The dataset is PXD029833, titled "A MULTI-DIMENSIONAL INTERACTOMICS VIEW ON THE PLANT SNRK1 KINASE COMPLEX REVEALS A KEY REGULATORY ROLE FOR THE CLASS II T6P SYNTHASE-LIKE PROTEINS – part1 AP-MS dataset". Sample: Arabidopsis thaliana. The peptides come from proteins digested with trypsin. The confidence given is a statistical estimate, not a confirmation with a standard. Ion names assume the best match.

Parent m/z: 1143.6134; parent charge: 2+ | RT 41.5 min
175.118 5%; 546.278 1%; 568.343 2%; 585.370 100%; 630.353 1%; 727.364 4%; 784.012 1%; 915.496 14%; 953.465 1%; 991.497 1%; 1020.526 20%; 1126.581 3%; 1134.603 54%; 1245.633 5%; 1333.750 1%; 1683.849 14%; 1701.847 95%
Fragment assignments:
- 585.370: y5
- 1701.847: b15
- 1134.603: precursor-H2O++
- 1683.849: b15-H2O
- 915.496: y16++
- 175.118: y1
- 727.364: b6
- 568.343: y5-NH3
- 1333.750: y12
- 953.465: b8
- 991.497: b18-NH3++
Proposed sequence: ELVDRNPELGHVLNDPSILR
Conf.: 90%
Intensity explained: 90%
Bond coverage: 5 of 19
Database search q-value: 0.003
Residues the ladder does not order: E1-D4, R5-N6, P7-E8, L9-D15, P16-L19